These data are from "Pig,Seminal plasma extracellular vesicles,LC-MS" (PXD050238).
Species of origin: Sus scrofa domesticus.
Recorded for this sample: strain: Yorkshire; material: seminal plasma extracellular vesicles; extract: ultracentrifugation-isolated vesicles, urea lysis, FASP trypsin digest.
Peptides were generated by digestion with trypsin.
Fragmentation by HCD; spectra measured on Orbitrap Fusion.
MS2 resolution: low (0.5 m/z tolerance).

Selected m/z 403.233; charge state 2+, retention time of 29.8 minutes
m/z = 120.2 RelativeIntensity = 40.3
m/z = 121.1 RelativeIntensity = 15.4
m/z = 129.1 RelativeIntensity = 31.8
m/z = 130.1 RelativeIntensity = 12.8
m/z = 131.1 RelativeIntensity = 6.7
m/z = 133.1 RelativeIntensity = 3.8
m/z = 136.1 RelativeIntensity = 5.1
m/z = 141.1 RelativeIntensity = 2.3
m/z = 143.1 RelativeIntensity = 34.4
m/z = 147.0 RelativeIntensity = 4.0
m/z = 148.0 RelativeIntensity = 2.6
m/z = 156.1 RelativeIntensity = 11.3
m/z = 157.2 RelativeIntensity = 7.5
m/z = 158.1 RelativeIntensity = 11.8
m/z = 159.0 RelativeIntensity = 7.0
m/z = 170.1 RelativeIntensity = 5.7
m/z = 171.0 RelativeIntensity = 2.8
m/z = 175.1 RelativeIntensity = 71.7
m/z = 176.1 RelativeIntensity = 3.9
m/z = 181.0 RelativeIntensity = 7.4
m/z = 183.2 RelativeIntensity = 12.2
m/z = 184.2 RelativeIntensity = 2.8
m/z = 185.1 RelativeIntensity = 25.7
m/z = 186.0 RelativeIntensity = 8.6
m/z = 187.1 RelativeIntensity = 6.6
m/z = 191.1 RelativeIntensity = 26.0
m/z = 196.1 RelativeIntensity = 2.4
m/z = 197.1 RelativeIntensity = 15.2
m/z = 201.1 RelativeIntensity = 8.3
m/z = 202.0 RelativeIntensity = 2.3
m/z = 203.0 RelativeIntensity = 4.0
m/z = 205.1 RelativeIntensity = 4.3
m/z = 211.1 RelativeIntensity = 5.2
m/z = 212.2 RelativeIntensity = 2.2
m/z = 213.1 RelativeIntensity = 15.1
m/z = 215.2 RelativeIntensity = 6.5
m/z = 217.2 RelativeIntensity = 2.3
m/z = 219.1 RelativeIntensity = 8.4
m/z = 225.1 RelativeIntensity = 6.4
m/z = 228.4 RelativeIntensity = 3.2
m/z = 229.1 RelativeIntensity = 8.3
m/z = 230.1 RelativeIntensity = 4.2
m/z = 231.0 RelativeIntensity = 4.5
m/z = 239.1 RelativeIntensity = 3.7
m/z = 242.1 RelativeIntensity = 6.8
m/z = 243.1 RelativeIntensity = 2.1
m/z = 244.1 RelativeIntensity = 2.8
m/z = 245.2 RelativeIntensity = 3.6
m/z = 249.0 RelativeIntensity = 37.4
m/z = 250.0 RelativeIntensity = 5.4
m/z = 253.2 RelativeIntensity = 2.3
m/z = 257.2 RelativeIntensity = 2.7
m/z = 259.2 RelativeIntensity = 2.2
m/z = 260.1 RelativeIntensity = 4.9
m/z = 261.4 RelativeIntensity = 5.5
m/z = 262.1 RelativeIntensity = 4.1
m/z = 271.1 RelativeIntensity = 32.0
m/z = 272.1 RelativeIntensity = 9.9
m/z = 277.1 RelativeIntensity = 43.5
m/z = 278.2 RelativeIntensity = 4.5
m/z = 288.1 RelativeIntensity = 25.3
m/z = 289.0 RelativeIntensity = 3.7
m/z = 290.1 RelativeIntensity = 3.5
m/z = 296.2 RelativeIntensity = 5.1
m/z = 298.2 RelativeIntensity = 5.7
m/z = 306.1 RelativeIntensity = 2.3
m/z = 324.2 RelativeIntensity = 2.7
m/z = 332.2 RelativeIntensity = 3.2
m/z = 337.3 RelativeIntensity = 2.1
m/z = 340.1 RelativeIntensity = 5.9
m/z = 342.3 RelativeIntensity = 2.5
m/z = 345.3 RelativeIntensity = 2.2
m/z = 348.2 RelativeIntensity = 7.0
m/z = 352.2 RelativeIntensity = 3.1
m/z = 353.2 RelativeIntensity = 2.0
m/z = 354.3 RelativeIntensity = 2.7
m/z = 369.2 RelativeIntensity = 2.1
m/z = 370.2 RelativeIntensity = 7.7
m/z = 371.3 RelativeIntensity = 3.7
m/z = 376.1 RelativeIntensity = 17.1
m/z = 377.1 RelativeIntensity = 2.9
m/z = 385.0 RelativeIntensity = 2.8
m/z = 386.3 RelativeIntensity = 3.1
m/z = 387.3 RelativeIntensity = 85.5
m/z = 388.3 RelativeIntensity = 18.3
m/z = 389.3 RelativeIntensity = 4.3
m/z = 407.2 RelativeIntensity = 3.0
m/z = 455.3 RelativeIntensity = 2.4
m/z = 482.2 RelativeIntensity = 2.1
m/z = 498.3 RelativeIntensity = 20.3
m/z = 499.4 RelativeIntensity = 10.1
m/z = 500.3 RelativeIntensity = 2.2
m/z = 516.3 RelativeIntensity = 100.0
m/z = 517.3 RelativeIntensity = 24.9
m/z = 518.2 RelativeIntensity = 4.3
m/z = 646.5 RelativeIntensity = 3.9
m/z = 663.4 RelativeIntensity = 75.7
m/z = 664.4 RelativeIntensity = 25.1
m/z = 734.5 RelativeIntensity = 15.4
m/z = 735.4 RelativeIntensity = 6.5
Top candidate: AAFEVIR (99%)
Molecular formula: C37H60N10O10
Calculated mass: 804.4494 Da
Explained intensity: 51%
Cleavages seen: 6 of 6
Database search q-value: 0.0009
Neutral mass: 804.451 Da
Assigned peaks: y_1 at 175.1, y_2 at 288.1, y_3 at 387.3, y_4 at 516.3, y_5 at 663.4, y_6 at 734.5, b_2 at 143.1, y_1-NH3 at 158.1, y_2-NH3 at 271.1, y_4-H2O at 498.3, a_3 at 262.1, immonium F at 120.2, y_3 13C at 388.3, y_4 13C at 517.3, y_5 13C at 664.4, y_6 13C at 735.4